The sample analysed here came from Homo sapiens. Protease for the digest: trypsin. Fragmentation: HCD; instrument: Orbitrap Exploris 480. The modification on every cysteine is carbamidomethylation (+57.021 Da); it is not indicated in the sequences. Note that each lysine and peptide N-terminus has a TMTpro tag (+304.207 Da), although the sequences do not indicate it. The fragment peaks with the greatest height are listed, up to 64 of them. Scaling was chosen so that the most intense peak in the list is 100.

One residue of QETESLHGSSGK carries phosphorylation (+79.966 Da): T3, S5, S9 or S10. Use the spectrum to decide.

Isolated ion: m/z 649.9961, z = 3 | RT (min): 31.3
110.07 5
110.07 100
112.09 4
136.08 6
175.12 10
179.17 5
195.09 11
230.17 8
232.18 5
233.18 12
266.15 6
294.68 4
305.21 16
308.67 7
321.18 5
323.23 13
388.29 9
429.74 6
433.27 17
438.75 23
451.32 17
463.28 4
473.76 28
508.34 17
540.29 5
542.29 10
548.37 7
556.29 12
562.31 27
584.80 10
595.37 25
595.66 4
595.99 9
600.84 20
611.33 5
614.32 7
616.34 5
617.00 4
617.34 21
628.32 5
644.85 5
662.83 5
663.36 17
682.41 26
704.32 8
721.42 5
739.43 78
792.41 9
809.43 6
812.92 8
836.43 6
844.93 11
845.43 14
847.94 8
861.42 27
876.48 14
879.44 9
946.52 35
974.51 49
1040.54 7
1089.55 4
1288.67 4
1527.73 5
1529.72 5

The observation of b3 at 663.36 and b4 at 792.41 is consistent with S5 and inconsistent with T3. Localization to S5 is in line with y6++ at 438.75, y4 at 682.41 and y5 at 739.43; localization to S9 is not. y3 at 595.37, y4 at 682.41 and y5 at 739.43 can be matched with the modification on S5, but not with it on S10. Modification site S5, peptide QETES(+79.97)LHGSSGK.

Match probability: 0.99
Peak assignments: {"immonium H": 110.07, "int(HG)": 195.09, "whole tag": 305.21, "y6-H2O++": 429.74, "b1": 433.27, "y6++": 438.75, "y1": 451.32, "y2": 508.34, "b7-H3PO4++": 556.29, "b2": 562.31, "b8-H3PO4++": 584.80, "y3": 595.37, "prec-H3PO4+++": 617.34, "b9-H3PO4++": 628.32, "y10-H3PO4++": 644.85, "b3": 663.36, "y4": 682.41, "y5-H2O": 721.42, "y5": 739.43, "b4": 792.41, "b5-H3PO4": 861.42, "y6": 876.48, "b6-H3PO4": 974.51, "y10-H3PO4": 1288.67}